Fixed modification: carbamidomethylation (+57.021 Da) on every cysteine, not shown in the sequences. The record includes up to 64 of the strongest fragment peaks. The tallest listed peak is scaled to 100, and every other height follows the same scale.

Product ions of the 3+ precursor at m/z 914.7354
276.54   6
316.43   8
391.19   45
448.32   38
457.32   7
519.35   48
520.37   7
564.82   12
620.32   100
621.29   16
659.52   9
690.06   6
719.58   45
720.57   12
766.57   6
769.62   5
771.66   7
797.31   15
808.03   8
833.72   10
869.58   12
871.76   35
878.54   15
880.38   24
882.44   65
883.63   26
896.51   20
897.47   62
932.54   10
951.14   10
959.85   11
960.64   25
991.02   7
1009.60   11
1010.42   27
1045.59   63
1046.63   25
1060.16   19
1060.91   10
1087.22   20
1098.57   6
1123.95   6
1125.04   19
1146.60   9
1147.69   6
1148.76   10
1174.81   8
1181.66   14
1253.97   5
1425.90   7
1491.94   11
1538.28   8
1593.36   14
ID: ILFINNCQM[Oxidation]TDDSEYYVTAGDEK, 99%
Calculated mass: 2741.1837 Da; Intensity explained: 51%; Cleavages seen: 10 of 22; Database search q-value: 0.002; Order not fixed by the main ion series: I1-M9, D11-S13, D21-K23
Peak assignments: 391.19 (y3), 448.32 (y4), 519.35 (y5), 520.37 (y5 isotope), 620.32 (y6), 621.29 (y6 isotope), 719.58 (y7), 720.57 (y7 isotope), 797.31 (y14++), 882.44 (y8), 883.63 (y8 isotope), 1045.59 (y9), 1046.63 (y9 isotope), 1174.81 (y10), 1491.94 (y13)

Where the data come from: The six runs appear to be processed protein search outputs from a series of related acquisitions on one instrument. Digestion: trypsin. Fragments were measured at unit resolution, so match them within 0.5 m/z.